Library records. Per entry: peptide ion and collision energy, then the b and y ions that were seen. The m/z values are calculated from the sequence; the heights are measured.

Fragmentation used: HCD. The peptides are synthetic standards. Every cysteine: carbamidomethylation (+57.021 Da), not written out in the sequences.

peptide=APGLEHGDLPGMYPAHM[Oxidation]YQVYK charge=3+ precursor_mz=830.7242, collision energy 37
1) 1338.615; I=17.6 b13
2) 1175.551; I=31.2 b12
3) 1152.551; I=15.5 y9
4) 1055.498; I=17.6 y8
5) 1044.511; I=51.0 b11
6) 890.437; I=94.9 b9
7) 847.402; I=14.9 y6
8) 822.385; I=24.1 b16²⁺
9) 777.353; I=47.3 b8
10) 700.366; I=27.3 y5
11) 605.304; I=28.6 b6
12) 576.779; I=21.1 y9²⁺
13) 522.759; I=20.6 b11²⁺
14) 468.245; I=22.2 b5
15) 409.245; I=19.9 y3
16) 339.203; I=16.7 b4
17) 310.176; I=99.6 y2
18) 226.119; I=71.0 b3
19) 169.097; I=45.0 b2
20) 147.113; I=100.0 y1

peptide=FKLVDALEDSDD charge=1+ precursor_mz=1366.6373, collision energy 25
1) 1233.600; I=73.2 b11
2) 1118.573; I=46.1 b10
3) 1091.474; I=31.9 y10
4) 1031.541; I=100.0 b9
5) 978.390; I=15.0 y9
6) 916.514; I=79.8 b8
7) 787.471; I=75.2 b7
8) 674.387; I=43.7 b6
9) 603.350; I=57.9 b5
10) 488.323; I=14.3 b4

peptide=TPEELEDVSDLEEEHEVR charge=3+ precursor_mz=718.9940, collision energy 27
1) 1456.655; I=4.7 y12
2) 1341.628; I=3.8 y11
3) 1242.560; I=33.5 y10
4) 1228.558; I=4.1 b11
5) 1155.528; I=17.9 y9
6) 1115.474; I=35.7 b10
7) 1040.501; I=20.3 y8
8) 1027.464; I=15.1 y17²⁺
9) 978.937; I=69.0 y16²⁺
10) 941.397; I=14.1 b16²⁺
11) 927.417; I=48.5 y7
12) 914.416; I=72.1 y15²⁺
13) 913.415; I=29.7 b8
14) 876.876; I=5.1 b15²⁺
15) 849.894; I=83.8 y14²⁺
16) 814.346; I=31.7 b7
17) 798.374; I=54.2 y6
18) 793.352; I=100.0 y13²⁺
19) 728.831; I=63.9 y12²⁺
20) 699.320; I=17.1 b6
21) 671.318; I=48.7 y11²⁺
22) 669.331; I=36.8 y5
23) 621.784; I=47.9 y10²⁺
24) 578.267; I=13.0 y9²⁺
25) 570.277; I=32.4 b5
26) 540.289; I=36.1 y4
27) 520.754; I=43.7 y8²⁺
28) 464.212; I=14.0 y7²⁺
29) 457.193; I=40.9 b4
30) 403.230; I=23.9 y3
31) 399.691; I=10.5 y6²⁺
32) 335.169; I=5.1 y5²⁺
33) 328.150; I=34.5 b3
34) 274.187; I=31.9 y2
35) 270.648; I=5.3 y4²⁺
36) 199.108; I=55.4 b2
37) 175.119; I=30.0 y1

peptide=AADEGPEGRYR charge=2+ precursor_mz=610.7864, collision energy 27
1) 1046.454; I=3.3 b10
2) 883.390; I=1.7 b9
3) 834.422; I=2.8 y7
4) 777.400; I=0.7 y6
5) 670.268; I=3.3 b7
6) 575.268; I=1.6 y10²⁺
7) 551.305; I=8.7 y4
8) 539.749; I=11.6 y9²⁺
9) 482.236; I=100.0 y8²⁺
10) 444.173; I=1.3 b5
11) 417.714; I=42.6 y7²⁺
12) 389.204; I=3.1 y6²⁺
13) 387.151; I=2.6 b4
14) 338.182; I=2.7 y2
15) 258.108; I=3.9 b3
16) 175.119; I=6.0 y1
17) 143.081; I=1.9 b2

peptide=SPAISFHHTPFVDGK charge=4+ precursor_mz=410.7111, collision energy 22
1) 978.479; I=6.2 b9
2) 763.398; I=5.2 y7
3) 740.373; I=4.4 b7
4) 728.373; I=7.1 y13²⁺
5) 692.854; I=13.2 y12²⁺
6) 662.351; I=26.1 y6
7) 661.338; I=4.9 b12²⁺
8) 636.312; I=58.7 y11²⁺
9) 611.804; I=53.1 b11²⁺
10) 592.796; I=4.4 y10²⁺
11) 565.298; I=21.7 y5
12) 538.270; I=10.3 b10²⁺
13) 519.262; I=13.4 y9²⁺
14) 518.268; I=67.3 y14³⁺
15) 489.743; I=38.7 b9²⁺
16) 485.917; I=24.9 y13³⁺
17) 479.570; I=7.0 b13³⁺
18) 456.245; I=4.1 b5
19) 450.732; I=3.8 y8²⁺
20) 439.219; I=18.2 b8²⁺
21) 424.544; I=5.6 y11³⁺
22) 418.230; I=74.9 y4
23) 408.205; I=3.6 b11³⁺
24) 382.203; I=6.6 y7²⁺
25) 369.213; I=6.8 b4
26) 331.679; I=39.4 y6²⁺
27) 326.831; I=9.1 b9³⁺
28) 319.161; I=93.8 y3
29) 256.129; I=15.2 b3
30) 209.618; I=9.9 y4²⁺
31) 204.134; I=100.0 y2
32) 185.092; I=23.8 b2
33) 147.113; I=9.7 y1